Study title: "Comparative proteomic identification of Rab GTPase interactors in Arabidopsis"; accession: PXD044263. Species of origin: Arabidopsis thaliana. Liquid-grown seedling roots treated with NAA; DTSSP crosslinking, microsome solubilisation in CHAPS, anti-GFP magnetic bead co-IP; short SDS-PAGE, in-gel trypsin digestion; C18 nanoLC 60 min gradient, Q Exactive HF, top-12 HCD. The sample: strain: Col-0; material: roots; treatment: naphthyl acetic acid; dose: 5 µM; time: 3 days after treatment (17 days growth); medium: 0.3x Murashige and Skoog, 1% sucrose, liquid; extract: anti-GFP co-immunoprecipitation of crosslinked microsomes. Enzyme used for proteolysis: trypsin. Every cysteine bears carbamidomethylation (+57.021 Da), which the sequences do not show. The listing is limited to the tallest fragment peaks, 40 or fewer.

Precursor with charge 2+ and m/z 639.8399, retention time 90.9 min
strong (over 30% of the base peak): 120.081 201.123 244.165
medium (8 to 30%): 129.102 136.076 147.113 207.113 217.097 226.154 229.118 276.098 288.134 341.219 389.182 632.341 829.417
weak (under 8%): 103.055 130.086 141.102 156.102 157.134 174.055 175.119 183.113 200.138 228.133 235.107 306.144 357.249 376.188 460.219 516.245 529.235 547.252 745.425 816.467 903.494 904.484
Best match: DIFSAIGW[+31.9898]IPK
Posterior probability: 90%
Also possible: none
Calculated mass: 1277.6656 Da
Precursor mass error: -0.3 ppm
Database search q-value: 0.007
Order not fixed by the main ion series: D1-I2, G7-W8
Fragment matches: 147.113 y1+ | 244.165 y2+ | 357.249 y3+ | 632.341 y5+ | 745.425 y6+ | 816.467 y7+ | 903.494 y8+ | 229.118 b2+ | 376.188 b3+ | 129.102 y1-H2O+ | 130.086 y1-NH3+ | 226.154 y2-H2O+ | 516.245 b5-H2O+ | 201.123 a2+ | 207.113 internal FS-CO | 217.097 internal FS-H2O | 235.107 internal FS | 276.098 internal GW[+31.9898] | 288.134 internal FSA-H2O | 306.144 internal FSA | 389.182 internal IGW[+31.9898] | 460.219 internal AIGW[+31.9898] | 120.081 imm. F